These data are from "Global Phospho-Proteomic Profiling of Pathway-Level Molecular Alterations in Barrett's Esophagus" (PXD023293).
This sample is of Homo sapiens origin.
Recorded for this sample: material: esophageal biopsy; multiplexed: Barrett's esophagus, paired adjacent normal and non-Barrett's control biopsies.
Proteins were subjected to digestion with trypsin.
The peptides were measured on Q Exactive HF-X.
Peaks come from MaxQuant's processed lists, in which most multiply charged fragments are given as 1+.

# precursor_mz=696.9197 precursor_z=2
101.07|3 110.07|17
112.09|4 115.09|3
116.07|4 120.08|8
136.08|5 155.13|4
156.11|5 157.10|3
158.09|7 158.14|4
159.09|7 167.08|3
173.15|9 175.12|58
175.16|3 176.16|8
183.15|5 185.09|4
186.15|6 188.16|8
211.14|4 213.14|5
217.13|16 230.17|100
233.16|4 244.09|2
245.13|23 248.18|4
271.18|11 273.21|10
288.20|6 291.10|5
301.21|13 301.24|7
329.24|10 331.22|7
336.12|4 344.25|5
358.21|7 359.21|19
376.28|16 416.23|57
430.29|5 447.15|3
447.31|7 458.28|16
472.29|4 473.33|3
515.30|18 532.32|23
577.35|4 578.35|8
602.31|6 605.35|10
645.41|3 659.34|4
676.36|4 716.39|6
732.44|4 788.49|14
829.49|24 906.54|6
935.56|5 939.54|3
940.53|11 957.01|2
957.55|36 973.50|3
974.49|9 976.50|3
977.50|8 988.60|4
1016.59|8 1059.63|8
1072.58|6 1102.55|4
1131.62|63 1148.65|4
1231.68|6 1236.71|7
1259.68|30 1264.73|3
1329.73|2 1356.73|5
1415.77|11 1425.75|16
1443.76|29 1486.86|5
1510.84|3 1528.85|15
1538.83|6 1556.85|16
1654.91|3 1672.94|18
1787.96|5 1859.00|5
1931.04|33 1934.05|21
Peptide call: [TMT6plex]-EVFPIMAK[TMT6plex] - 90%
Modifications: a TMT 6/10/11-plex tag on the N-terminus and a TMT 6/10/11-plex tag on K8
Formula: C60[13C]8H111N11[15N]2O15S
Theoretical neutral mass: 1391.8252 Da
Error: -0.3 ppm
Explained intensity: 20%
Bond coverage: 6 of 7
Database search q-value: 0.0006
Protein: Mannose-1-phosphate guanylyltransferase catalytic subunit beta (GMPPB, Q9Y5P6)
Organism: Homo sapiens
Measured neutral mass: 1391.825 Da
Order not fixed by the main ion series: P4-I5
Fragment assignments: {"376.28": "y(1)", "447.31": "y(2)", "578.35": "y(3)", "788.49": "y(5)", "935.56": "y(6)", "359.21": "b(1)", "458.28": "b(2)", "605.35": "b(3)", "331.22": "a(1)", "430.29": "a(2)", "577.35": "a(3)", "120.08": "imm(F)", "230.17": "cleaved tag"}